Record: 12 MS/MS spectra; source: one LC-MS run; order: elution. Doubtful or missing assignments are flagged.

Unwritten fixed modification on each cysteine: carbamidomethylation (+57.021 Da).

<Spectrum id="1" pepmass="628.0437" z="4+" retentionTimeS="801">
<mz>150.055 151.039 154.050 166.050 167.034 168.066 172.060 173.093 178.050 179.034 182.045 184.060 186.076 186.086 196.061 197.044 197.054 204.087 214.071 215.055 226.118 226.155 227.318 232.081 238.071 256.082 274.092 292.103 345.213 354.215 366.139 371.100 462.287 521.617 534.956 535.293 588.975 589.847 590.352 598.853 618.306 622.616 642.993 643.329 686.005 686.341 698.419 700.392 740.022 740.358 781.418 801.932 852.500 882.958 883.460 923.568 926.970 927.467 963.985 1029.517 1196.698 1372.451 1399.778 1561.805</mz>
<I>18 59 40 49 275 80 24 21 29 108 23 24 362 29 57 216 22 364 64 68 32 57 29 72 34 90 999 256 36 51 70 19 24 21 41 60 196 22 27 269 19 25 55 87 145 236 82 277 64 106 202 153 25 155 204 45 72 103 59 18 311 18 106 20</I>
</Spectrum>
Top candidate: ATTPKPQKPTK, carrying O-linked sugar of composition HexNAc2Hex2NeuAc2 (+1312.455 Da) at an undetermined site (confidence 0.90)
Annotated peaks:
* 168.066 = HexNAc-2H2O
* 173.093 = b2
* 186.076 = HexNAc-H2O
* 204.087 = HexNAc
* 226.118 = internal PQ
* 226.155 = internal PK
* 274.092 = NeuAc-H2O
* 292.103 = NeuAc
* 345.213 = y3
* 354.215 = internal KPQ
* 366.139 = HexHexNAc
* 462.287 = y8^2+
* 598.853 = Y0^2+
* 698.419 = y6
* 700.392 = Y1^2+
* 852.500 = b8
* 923.568 = y8
* 1196.698 = Y0
* 1399.778 = Y1

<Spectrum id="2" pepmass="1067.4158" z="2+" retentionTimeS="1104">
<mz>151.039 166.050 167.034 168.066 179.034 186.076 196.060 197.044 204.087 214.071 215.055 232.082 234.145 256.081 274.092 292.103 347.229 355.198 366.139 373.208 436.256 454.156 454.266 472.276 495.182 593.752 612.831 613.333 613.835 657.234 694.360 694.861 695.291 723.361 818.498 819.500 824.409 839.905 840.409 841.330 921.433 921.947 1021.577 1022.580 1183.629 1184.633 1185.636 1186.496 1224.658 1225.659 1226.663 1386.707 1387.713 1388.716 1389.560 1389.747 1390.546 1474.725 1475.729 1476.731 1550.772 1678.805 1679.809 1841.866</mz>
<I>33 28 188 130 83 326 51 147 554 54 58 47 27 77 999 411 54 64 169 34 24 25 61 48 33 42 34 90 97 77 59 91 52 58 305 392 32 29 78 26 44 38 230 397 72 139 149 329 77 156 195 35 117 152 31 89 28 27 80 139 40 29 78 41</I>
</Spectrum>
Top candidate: not identified

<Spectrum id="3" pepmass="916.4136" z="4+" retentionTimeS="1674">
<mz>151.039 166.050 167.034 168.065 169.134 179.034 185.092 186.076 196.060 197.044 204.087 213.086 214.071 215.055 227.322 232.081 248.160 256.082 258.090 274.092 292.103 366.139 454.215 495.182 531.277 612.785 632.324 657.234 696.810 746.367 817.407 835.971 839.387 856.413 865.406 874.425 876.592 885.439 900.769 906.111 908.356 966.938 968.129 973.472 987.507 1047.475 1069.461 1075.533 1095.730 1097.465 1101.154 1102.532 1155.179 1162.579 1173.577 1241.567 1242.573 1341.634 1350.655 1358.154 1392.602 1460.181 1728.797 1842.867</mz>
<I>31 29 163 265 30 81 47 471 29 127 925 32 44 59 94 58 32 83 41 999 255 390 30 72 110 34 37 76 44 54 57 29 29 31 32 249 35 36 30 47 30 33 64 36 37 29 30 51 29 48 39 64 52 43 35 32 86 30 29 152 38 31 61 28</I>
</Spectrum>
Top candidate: ATSSPGLRDGSPDVTTADIGANTPDATK and O-linked sugar of composition HexNAc1Hex1NeuAc2 (+947.323 Da), position not fixed by the fragments (confidence 0.90)
Annotated peaks:
* 168.065 = HexNAc-2H2O
* 185.092 = internal SP
* 186.076 = HexNAc-H2O
* 204.087 = HexNAc
* 213.086 = internal PD
* 248.160 = y2
* 274.092 = NeuAc-H2O
* 292.103 = NeuAc
* 366.139 = HexHexNAc
* 531.277 = y5
* 612.785 = b13-NH3^2+
* 632.324 = y6
* 657.234 = HexHexNAcNeuAc
* 746.367 = y7
* 817.407 = y8
* 856.413 = y9-H2O
* 874.425 = y9
* 885.439 = b9
* 987.507 = y10
* 1102.532 = y11
* 1173.577 = y12
* 1241.567 = b13
* 1358.154 = Y0^2+
* 1728.797 = b18

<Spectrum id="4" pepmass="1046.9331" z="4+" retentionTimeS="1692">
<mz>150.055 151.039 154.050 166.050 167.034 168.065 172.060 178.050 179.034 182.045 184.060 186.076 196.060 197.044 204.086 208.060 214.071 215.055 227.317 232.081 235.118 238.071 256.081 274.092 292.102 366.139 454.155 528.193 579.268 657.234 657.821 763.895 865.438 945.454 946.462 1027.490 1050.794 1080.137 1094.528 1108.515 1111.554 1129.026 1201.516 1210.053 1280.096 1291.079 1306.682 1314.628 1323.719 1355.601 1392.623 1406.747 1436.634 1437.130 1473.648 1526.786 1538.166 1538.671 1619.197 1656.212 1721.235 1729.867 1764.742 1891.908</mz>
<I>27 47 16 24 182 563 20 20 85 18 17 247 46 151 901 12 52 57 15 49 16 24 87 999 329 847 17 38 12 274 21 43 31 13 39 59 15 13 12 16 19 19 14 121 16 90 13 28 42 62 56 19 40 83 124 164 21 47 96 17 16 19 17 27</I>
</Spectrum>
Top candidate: unassigned

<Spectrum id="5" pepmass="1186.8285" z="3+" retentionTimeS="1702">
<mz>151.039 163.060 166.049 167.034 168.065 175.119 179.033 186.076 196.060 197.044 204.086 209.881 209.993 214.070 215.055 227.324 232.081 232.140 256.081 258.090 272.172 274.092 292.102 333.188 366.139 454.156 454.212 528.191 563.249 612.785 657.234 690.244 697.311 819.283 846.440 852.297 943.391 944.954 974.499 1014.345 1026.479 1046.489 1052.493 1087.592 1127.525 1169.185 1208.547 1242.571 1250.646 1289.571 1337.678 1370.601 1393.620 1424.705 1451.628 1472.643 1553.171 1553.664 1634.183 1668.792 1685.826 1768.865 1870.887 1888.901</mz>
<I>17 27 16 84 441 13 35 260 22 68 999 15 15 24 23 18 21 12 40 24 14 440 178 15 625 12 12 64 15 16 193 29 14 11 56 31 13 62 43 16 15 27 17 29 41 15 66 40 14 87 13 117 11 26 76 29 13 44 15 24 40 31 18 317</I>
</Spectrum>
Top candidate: FN[Glycan:HexNAc3Hex6NeuAc1]SSYLQGTNQITGR (confidence 0.90)
Calculated monoisotopic mass: 3557.4674 Da
Bonds covered: 9 of 14
Annotated peaks:
* 168.065 = HexNAc-2H2O
* 175.119 = y1
* 186.076 = HexNAc-H2O
* 204.086 = HexNAc
* 232.140 = y2
* 274.092 = NeuAc-H2O
* 292.102 = NeuAc
* 333.188 = y3
* 366.139 = HexHexNAc
* 528.191 = Hex2HexNAc
* 657.234 = HexHexNAcNeuAc
* 846.440 = y8
* 944.954 = Y1^2+
* 974.499 = y9
* 1046.489 = Y2^2+
* 1087.592 = y10
* 1127.525 = Y3^2+
* 1208.547 = Y4^2+
* 1250.646 = y11
* 1289.571 = Y5^2+
* 1337.678 = y12
* 1424.705 = y13
* 1685.826 = Y0
* 1888.901 = Y1

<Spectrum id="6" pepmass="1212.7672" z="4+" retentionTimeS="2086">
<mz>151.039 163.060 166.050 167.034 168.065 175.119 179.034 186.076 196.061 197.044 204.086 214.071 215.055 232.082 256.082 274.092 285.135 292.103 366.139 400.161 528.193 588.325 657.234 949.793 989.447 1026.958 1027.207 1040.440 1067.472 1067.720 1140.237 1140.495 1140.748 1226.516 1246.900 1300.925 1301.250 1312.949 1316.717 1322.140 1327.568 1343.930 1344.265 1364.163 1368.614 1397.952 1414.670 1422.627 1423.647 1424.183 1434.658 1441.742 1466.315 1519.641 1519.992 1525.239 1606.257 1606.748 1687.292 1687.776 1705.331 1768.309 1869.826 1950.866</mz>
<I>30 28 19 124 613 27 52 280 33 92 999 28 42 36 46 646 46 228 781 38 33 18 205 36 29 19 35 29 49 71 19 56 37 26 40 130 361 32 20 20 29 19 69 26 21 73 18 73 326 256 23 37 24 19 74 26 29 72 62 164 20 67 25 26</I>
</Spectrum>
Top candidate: FHDVSESTHWTPFLN[Glycan:HexNAc4Hex5NeuAc2]ASVHYIR (confidence 0.90)
Calculated monoisotopic mass: 4847.0391 Da
Bonds covered: 7 of 21
Annotated peaks:
* 168.065 = HexNAc-2H2O
* 175.119 = y1
* 186.076 = HexNAc-H2O
* 204.086 = HexNAc
* 274.092 = NeuAc-H2O
* 285.135 = b2
* 292.103 = NeuAc
* 366.139 = HexHexNAc
* 400.161 = b3
* 528.193 = Hex2HexNAc
* 588.325 = y4
* 657.234 = HexHexNAcNeuAc
* 1040.440 = b9
* 1226.516 = b10
* 1316.717 = y11
* 1322.140 = Y0^2+
* 1327.568 = b11
* 1606.257 = Y3^2+
* 1606.748 = Y3^2+ isotope
* 1768.309 = Y5^2+

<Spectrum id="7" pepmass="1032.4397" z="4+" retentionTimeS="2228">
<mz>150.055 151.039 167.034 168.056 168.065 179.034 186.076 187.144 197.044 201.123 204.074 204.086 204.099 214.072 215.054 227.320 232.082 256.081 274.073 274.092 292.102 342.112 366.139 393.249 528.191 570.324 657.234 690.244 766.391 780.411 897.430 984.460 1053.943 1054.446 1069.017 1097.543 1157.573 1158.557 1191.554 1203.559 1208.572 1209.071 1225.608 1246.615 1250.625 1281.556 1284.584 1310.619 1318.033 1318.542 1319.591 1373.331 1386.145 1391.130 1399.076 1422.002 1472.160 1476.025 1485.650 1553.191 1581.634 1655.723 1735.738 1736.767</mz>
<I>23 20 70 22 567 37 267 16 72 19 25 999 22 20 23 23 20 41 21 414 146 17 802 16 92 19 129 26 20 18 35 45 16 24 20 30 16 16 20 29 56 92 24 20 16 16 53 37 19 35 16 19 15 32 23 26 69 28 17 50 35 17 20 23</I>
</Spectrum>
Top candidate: TLN[Glycan:HexNAc4Hex5NeuAc1]QSSDELQLSMGNAMFVK (confidence 0.90)
Calculated monoisotopic mass: 4125.7274 Da
Bonds covered: 6 of 19
Annotated peaks:
* 168.065 = HexNAc-2H2O
* 186.076 = HexNAc-H2O
* 187.144 = a2
* 201.123 = internal LS
* 204.086 = HexNAc
* 274.092 = NeuAc-H2O
* 292.102 = NeuAc
* 366.139 = HexHexNAc
* 393.249 = y3
* 528.191 = Hex2HexNAc
* 657.234 = HexHexNAcNeuAc
* 766.391 = y7
* 897.430 = y8
* 984.460 = y9
* 1097.543 = y10
* 1208.572 = y11-NH3
* 1225.608 = y11
* 1391.130 = Y3^2+
* 1472.160 = Y4^2+
* 1553.191 = Y5^2+

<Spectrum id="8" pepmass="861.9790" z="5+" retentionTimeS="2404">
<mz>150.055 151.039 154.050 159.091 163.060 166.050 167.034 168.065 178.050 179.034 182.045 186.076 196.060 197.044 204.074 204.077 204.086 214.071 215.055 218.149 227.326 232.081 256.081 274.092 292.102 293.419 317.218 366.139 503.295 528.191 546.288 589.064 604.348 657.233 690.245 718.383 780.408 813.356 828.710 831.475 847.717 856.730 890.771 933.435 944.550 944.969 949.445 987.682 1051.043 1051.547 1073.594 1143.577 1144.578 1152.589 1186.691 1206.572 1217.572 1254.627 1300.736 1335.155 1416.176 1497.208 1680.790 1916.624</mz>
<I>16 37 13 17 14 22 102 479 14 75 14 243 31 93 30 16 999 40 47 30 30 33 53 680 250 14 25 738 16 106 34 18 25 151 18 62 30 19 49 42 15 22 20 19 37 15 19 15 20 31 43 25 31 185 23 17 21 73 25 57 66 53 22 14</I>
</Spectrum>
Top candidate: VLSN[Glycan:HexNAc4Hex5NeuAc2]NSDANLELINTWVAK (confidence 0.90)
Calculated monoisotopic mass: 4304.8576 Da
Bonds covered: 11 of 18
Annotated peaks:
* 159.091 = imm W
* 168.065 = HexNAc-2H2O
* 186.076 = HexNAc-H2O
* 204.086 = HexNAc
* 218.149 = y2
* 274.092 = NeuAc-H2O
* 292.102 = NeuAc
* 317.218 = y3
* 366.139 = HexHexNAc
* 503.295 = y4
* 528.191 = Hex2HexNAc
* 604.348 = y5
* 657.233 = HexHexNAcNeuAc
* 718.383 = y6
* 831.475 = y7
* 944.550 = y8
* 944.969 = y17^2+
* 1051.043 = Y0^2+
* 1051.547 = Y0^2+ isotope
* 1073.594 = y9
* 1152.589 = Y1^2+
* 1186.691 = y10
* 1300.736 = y11
* 1335.155 = Y3^2+
* 1416.176 = Y4^2+
* 1497.208 = Y5^2+

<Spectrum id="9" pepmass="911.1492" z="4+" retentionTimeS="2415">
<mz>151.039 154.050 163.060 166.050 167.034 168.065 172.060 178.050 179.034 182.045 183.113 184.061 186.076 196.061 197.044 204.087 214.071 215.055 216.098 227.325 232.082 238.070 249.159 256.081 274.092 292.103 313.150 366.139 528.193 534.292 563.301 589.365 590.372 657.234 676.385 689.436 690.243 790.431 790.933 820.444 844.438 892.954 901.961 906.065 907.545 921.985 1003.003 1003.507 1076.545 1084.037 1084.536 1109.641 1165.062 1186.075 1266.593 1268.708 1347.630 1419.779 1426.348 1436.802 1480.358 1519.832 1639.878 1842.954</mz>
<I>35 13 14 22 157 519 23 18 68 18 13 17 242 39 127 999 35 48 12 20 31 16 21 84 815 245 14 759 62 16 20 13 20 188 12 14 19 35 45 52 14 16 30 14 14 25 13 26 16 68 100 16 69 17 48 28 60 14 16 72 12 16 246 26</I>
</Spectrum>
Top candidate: IYSGILN[Glycan:HexNAc4Hex5NeuAc2]LSDITK (confidence 0.90)
Calculated monoisotopic mass: 3640.5647 Da
Bonds covered: 4 of 12
Annotated peaks:
* 168.065 = HexNAc-2H2O
* 186.076 = HexNAc-H2O
* 204.087 = HexNAc
* 249.159 = a2
* 274.092 = NeuAc-H2O
* 292.103 = NeuAc
* 366.139 = HexHexNAc
* 528.193 = Hex2HexNAc
* 534.292 = b5
* 563.301 = y5
* 657.234 = HexHexNAcNeuAc
* 676.385 = y6
* 790.431 = y7
* 820.444 = Y1^2+
* 921.985 = Y2^2+
* 1003.003 = Y3^2+
* 1003.507 = Y3^2+ isotope
* 1084.037 = Y4^2+
* 1084.536 = Y4^2+ isotope
* 1165.062 = Y5^2+
* 1436.802 = Y0
* 1639.878 = Y1
* 1842.954 = Y2

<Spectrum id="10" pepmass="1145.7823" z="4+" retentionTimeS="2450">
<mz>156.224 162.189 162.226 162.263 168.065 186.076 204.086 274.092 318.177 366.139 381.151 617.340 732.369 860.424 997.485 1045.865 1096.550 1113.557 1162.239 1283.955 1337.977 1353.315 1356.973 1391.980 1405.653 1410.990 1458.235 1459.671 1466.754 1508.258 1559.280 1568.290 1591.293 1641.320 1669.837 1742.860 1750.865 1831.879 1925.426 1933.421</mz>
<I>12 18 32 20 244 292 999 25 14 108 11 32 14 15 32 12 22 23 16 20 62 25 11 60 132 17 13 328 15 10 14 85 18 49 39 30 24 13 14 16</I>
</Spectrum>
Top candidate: EEQFN[Glycan:HexNAc5Hex3Fuc1]STFRVVSVLTVVHQDWLNGK (confidence 0.90)
Calculated monoisotopic mass: 4579.1012 Da
Bonds covered: 6 of 24
Annotated peaks:
* 168.065 = HexNAc-2H2O
* 186.076 = HexNAc-H2O
* 204.086 = HexNAc
* 318.177 = y3
* 366.139 = HexHexNAc
* 381.151 = internal HQD
* 617.340 = y5
* 732.369 = y6
* 860.424 = y7
* 997.485 = y8
* 1045.865 = Y1^3+
* 1096.550 = y9
* 1113.557 = Y2^3+
* 1162.239 = Y2+Fuc^3+
* 1466.754 = Y0^2+
* 1568.290 = Y1^2+
* 1641.320 = Y1+Fuc^2+
* 1669.837 = Y2^2+
* 1742.860 = Y2+Fuc^2+
* 1750.865 = Y3^2+
* 1831.879 = Y4^2+

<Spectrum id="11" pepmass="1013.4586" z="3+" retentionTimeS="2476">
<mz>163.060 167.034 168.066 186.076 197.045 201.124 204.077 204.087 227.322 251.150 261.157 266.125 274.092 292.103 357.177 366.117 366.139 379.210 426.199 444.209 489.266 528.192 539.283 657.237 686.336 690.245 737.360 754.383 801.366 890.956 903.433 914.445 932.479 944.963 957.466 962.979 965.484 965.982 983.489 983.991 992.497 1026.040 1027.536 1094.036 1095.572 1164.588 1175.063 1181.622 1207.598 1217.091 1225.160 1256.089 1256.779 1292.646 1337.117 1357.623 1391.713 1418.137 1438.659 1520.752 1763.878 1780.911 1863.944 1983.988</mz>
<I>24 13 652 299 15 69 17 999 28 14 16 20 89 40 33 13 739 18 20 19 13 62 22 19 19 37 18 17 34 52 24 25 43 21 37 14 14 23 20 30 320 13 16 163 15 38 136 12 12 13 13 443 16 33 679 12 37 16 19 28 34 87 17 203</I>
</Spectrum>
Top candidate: DLQSLEDILHQVENK with an N-glycan of about 1257 Da, composition not settled (confidence 0.90)
Annotated peaks:
* 168.066 = HexNAc-2H2O
* 186.076 = HexNAc-H2O
* 201.124 = a2
* 204.087 = HexNAc
* 251.150 = internal LH
* 261.157 = y2
* 266.125 = internal HQ
* 357.177 = b3
* 366.139 = HexHexNAc
* 379.210 = internal LHQ
* 426.199 = b4-H2O
* 444.209 = b4
* 489.266 = y4
* 528.192 = Hex2HexNAc
* 539.283 = b5-H2O
* 686.336 = b6
* 737.360 = y6-NH3
* 754.383 = y6
* 801.366 = b7
* 890.956 = Y0^2+
* 914.445 = b8
* 992.497 = Y1^2+
* 1027.536 = b9
* 1094.036 = Y2^2+
* 1095.572 = y9
* 1164.588 = b10
* 1175.063 = Y3^2+
* 1207.598 = y10-NH3
* 1256.089 = Y4^2+
* 1292.646 = b11
* 1337.117 = Y5^2+
* 1391.713 = b12
* 1520.752 = b13
* 1780.911 = Y0
* 1983.988 = Y1

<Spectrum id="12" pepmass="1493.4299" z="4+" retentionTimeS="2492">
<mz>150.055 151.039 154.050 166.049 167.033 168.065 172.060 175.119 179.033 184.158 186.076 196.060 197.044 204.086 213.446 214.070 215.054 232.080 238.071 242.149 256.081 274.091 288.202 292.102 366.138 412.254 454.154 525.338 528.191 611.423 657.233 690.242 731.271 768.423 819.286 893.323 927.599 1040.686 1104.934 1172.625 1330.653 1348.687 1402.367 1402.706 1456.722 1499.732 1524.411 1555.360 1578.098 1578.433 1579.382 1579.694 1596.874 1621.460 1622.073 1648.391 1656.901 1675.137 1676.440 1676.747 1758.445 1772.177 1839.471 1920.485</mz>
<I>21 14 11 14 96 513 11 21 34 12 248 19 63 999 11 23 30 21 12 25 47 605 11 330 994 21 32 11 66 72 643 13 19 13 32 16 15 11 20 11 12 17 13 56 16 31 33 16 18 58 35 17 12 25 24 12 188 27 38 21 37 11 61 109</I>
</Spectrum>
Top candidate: AVLQLNEEGVDTAGSTGVTLN[Glycan:HexNAc5Hex6NeuAc3]LTSKPIILR (confidence 0.90)
Calculated monoisotopic mass: 5969.7031 Da
Bonds covered: 8 of 29
Annotated peaks:
* 168.065 = HexNAc-2H2O
* 175.119 = y1
* 186.076 = HexNAc-H2O
* 204.086 = HexNAc
* 242.149 = internal LQ
* 274.091 = NeuAc-H2O
* 288.202 = y2
* 292.102 = NeuAc
* 366.138 = HexHexNAc
* 412.254 = b4
* 525.338 = b5
* 528.191 = Hex2HexNAc
* 611.423 = y5
* 657.233 = HexHexNAcNeuAc
* 768.423 = b7
* 927.599 = y8
* 1040.686 = y9
* 1104.934 = Y1^3+
* 1172.625 = Y2^3+
* 1555.360 = Y0^2+
* 1656.901 = Y1^2+
* 1758.445 = Y2^2+
* 1839.471 = Y3^2+
* 1920.485 = Y4^2+

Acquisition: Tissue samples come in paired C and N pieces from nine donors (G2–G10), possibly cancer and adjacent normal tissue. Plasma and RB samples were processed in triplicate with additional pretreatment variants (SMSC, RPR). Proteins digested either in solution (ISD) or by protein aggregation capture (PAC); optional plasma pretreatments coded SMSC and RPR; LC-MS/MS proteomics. The peptides come from proteins digested with trypsin. Fragment ions were generated by HCD.